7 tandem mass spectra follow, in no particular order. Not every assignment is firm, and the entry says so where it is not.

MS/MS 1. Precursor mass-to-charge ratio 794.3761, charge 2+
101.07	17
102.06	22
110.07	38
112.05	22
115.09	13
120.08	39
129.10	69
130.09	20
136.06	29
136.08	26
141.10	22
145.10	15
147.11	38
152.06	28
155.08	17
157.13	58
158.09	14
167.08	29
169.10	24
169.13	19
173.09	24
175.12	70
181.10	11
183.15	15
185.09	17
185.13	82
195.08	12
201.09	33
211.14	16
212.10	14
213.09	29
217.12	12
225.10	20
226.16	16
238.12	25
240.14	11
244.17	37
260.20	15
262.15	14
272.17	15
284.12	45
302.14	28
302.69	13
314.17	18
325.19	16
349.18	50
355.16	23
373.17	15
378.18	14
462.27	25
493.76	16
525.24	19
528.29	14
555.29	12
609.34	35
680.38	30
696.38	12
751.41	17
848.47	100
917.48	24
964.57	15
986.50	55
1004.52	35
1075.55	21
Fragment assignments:
175.12  y1+ +R
262.15  y2+ +S
349.18  y3+ +S
462.27  y4+ +I
609.34  y5+ +F
680.38  y6+ +A
751.41  y7+ +A
848.47  y8+ +P
185.13  b2+ +IA
314.17  b3+ +E
158.09  y1-NH3+
917.48  y9-H3PO4+
1004.52  y10-H3PO4+
1075.55  y11-H3PO4+
157.13  a2+
240.14  int PAA
284.12  int AET-H2O
302.14  int AET
373.17  int AETA
102.06  imm. E
120.08  imm. F
Call: IAETASS[+79.9663]PAAFISSR (90%); else IAETAS[+79.9663]SPAAFISSR (5%)
These differ only in where the modification sits.
Monoisotopic mass: 1586.7342 Da
Mass error: +2.2 ppm
Intensity explained: 44%

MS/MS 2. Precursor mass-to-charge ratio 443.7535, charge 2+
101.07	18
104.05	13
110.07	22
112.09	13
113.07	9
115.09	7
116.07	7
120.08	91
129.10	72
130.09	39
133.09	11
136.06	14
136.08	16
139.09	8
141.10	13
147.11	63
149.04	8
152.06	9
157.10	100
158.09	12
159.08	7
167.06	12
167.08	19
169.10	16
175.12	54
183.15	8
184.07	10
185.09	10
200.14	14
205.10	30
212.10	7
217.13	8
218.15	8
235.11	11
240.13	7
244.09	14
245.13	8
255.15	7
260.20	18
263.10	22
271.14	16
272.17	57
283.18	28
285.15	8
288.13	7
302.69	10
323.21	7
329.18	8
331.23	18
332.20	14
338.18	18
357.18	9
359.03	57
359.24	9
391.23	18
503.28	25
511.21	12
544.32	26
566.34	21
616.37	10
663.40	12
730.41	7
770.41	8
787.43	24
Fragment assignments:
147.11  y1+ +K
260.20  y2+ +I
331.23  y3+ +A
503.28  y5+ +GD
616.37  y6+ +L
730.41  y7+ +N
787.43  y8+ +G
157.10  b2+ +VG
271.14  b3+ +N
130.09  y1-NH3+
770.41  y8-NH3+
139.09  b2-H2O+
129.10  a2+
244.09  int GDA
285.15  int GNL
357.18  int LGDA
Call: VGNLGDAIK (99%)
Monoisotopic mass: 885.4920 Da
Mass error: +0.5 ppm
Intensity explained: 35%
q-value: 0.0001

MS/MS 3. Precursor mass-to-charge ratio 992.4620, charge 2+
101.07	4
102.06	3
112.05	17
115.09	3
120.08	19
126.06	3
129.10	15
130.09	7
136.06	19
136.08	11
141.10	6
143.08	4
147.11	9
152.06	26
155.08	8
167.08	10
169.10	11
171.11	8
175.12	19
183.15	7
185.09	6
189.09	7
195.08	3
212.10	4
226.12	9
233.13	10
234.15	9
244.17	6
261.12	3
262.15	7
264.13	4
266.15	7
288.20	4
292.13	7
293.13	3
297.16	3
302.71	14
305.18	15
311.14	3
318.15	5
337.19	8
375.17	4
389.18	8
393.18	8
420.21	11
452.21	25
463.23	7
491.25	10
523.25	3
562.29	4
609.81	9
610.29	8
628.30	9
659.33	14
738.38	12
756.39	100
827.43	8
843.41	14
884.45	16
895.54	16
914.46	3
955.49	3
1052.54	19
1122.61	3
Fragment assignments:
147.11  y1+ +K
234.15  y2+ +S
305.18  y3+ +A
420.21  y4+ +D
491.25  y5+ +A
659.33  y7+ +PA
756.39  y8+ +P
827.43  y9+ +A
884.45  y10+ +G
955.49  y11+ +A
1052.54  y12+ +P
189.09  b2+ +TS
393.18  b4+ +FG
129.10  y1-H2O+
130.09  y1-NH3+
738.38  y8-H2O+
318.15  b3-H2O+
375.17  b4-H2O+
115.09  int AA-CO
141.10  int PA-CO
143.08  int AA
169.10  int PA
171.11  int GL
226.12  int PAG
266.15  int APP
292.13  int SFG
297.16  int PAGA
337.19  int APPA
452.21  int PPAAD
523.25  int PPAADA
120.08  imm. F
Call: TSFGLGSTT[+79.9663]PAGAPPAADASK (55%); else TSFGLGST[+79.9663]TPAGAPPAADASK (15%); else TSFGLGS[+79.9663]TTPAGAPPAADASK (15%)
These differ only in where the modification sits.

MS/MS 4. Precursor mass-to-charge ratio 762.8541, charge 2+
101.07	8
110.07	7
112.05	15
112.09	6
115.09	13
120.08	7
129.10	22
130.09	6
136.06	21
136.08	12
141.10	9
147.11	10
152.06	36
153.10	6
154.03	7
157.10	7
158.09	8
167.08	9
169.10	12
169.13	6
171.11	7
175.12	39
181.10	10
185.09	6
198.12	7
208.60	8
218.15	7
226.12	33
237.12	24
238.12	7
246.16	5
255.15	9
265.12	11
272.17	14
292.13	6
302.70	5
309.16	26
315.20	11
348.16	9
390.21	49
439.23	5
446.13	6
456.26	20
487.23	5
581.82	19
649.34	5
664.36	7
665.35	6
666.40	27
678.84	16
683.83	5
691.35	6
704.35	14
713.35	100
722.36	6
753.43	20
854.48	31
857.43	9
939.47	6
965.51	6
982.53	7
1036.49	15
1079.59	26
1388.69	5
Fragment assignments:
175.12  y1+ +R
272.17  y2+ +P
456.26  y4+ +PS
666.40  y6+ +PL
753.43  y7+ +S
854.48  y8+ +T
982.53  y9+ +Q
1079.59  y10+ +P
265.12  b2+ +TY
446.13  b3+ +T[+79.9663]
158.09  y1-NH3+
255.15  y2-NH3+
439.23  y4-NH3+
965.51  y9-NH3+
581.82  y11-H3PO4++
348.16  b3-H3PO4+
237.12  a2+
101.07  imm. Q
112.09  imm. R-NH3
136.08  imm. Y
Call: TYT[+79.9663]PQTSPLPSPR (90%)
Monoisotopic mass: 1523.7021 Da
Mass error: -5.6 ppm
Intensity explained: 34%
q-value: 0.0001

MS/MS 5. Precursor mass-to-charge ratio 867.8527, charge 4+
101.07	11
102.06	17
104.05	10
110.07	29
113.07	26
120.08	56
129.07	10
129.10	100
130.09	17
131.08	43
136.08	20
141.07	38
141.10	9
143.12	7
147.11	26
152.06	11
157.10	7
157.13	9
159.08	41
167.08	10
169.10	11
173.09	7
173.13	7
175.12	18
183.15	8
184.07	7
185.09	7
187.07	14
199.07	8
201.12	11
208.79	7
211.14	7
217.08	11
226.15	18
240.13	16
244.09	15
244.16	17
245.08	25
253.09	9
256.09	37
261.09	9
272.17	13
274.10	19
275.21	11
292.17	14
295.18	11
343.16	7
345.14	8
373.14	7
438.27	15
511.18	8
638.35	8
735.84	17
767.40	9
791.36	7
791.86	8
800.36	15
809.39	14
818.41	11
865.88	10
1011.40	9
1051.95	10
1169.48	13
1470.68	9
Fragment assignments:
147.11  y1+ +K
275.21  y2+ +K
438.27  y3+ +Y
638.35  y5+ +AE
767.40  y6+ +E
159.08  b2+ +GT
274.10  b3+ +D
345.14  b4+ +A
1169.48  b11+
129.10  y1-H2O+
130.09  y1-NH3+
1470.68  y12-H3PO4+
735.84  y12-H3PO4++
800.36  y13-H3PO4++
865.88  y14-H3PO4++
1051.95  y18-H3PO4++
141.07  b2-H2O+
256.09  b3-H2O+
131.08  a2+
101.07  int GA-CO
129.07  int GA
157.10  int VG
187.07  int DA
199.07  int TD-H2O
217.08  int TD
244.09  int GAD
245.08  int DE
253.09  int HD
261.09  int EM
292.17  int YK
343.16  int VGAD
373.14  int GADE
511.18  int HDEE
102.06  imm. E
104.05  imm. M
110.07  imm. H
120.08  imm. F
136.08  imm. Y
Call: GTDASNLHDEEVGADEMEFS[+79.9663]DDEKEAEYKK (90%)
Monoisotopic mass: 3467.3872 Da
Mass error: -1.6 ppm
Intensity explained: 72%
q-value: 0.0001

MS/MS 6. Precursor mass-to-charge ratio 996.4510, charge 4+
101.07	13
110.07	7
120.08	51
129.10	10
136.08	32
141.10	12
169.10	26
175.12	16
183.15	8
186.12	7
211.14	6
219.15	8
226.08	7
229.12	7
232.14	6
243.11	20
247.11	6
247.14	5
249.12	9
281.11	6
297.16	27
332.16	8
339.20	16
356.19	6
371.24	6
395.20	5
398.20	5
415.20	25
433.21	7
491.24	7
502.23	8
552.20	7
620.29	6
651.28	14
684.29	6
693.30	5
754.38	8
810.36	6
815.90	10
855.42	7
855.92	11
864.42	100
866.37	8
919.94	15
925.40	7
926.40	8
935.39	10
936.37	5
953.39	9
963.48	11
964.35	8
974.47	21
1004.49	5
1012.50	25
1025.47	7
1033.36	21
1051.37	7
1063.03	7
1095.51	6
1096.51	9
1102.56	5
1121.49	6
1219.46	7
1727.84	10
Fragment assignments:
175.12  y1+ +R
491.24  y4+ +C[+57.0215]GV
620.29  y5+ +E
974.47  y8+ +PKE
1102.56  y9+ +K
815.90  y14++
1727.84  y15+ +P
864.42  y15++
1012.50  y18++ +PAQ
1063.03  y19++ +T
964.35  b9+
1051.37  b10+ +S
1219.46  b12+ +PA
855.42  y15-H2O++
855.92  y15-NH3++
919.94  y16-NH3++
552.20  b5-H3PO4+
651.28  b6-H3PO4+
866.37  b9-H3PO4+
953.39  b10-H3PO4+
1033.36  b10-H2O+
1121.49  b12-H3PO4+
693.30  b14-H3PO4++
141.10  int PA-CO
169.10  int PA
219.15  int FV-CO
229.12  int VE
247.14  int FV
249.12  int TF
297.16  int PAQ
332.16  int PAY
398.20  int TPAQ
433.21  int PAYT
101.07  imm. Q
110.07  imm. H
120.08  imm. F
136.08  imm. Y
Call: [+42.0106]-SESHS[+79.9663]VSGASPAYTFVETPAQPPSNTEKPKEEC[+57.0215]GVR (35%); else [+42.0106]-S[+79.9663]ESHSVSGASPAYTFVETPAQPPSNTEKPKEEC[+57.0215]GVR (30%); else [+42.0106]-SES[+79.9663]HSVSGASPAYTFVETPAQPPSNTEKPKEEC[+57.0215]GVR (20%); else [+42.0106]-SESHSVS[+79.9663]GASPAYTFVETPAQPPSNTEKPKEEC[+57.0215]GVR (5%)
These differ only in where the modification sits.

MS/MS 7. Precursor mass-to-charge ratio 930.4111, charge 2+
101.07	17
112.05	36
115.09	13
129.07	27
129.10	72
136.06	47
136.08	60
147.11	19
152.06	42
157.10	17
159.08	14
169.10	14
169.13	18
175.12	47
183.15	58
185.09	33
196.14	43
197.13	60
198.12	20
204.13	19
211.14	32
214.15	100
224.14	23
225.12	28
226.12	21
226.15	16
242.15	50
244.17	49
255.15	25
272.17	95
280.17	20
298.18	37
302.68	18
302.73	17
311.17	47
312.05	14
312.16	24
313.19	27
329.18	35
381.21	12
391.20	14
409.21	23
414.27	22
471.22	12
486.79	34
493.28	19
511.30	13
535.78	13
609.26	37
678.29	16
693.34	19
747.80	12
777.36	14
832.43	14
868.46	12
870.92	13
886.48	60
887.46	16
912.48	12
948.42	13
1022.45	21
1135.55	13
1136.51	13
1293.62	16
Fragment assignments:
147.11  y1+ +K
244.17  y2+ +P
609.26  y5+ +PTS[+79.9663]
242.15  b2+ +QI
329.18  b3+ +S
129.10  y1-H2O+
226.15  y2-H2O+
313.19  y3-H3PO4+
678.29  y6-H3PO4+
777.36  y7-H3PO4+
948.42  y9-H3PO4+
1136.51  y11-H3PO4+
224.14  b2-H2O+
225.12  b2-NH3+
311.17  b3-H2O+
312.16  b3-NH3+
409.21  b4-NH3+
101.07  a1+
214.15  a2+
280.17  int ISP-H2O
298.18  int ISP
Call: QISPLSTSGNVS[+79.9663]PTS[+79.9663]PK (95%)
Monoisotopic mass: 1858.8115 Da
Mass error: -2.1 ppm
Intensity explained: 37%

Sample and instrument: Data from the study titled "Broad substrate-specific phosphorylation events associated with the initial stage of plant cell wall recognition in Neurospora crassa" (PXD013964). Taxon: Neurospora crassa. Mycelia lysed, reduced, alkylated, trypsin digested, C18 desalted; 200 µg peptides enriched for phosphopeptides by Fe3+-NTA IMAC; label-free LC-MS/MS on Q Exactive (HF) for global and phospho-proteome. Enzymatic digestion was performed using trypsin.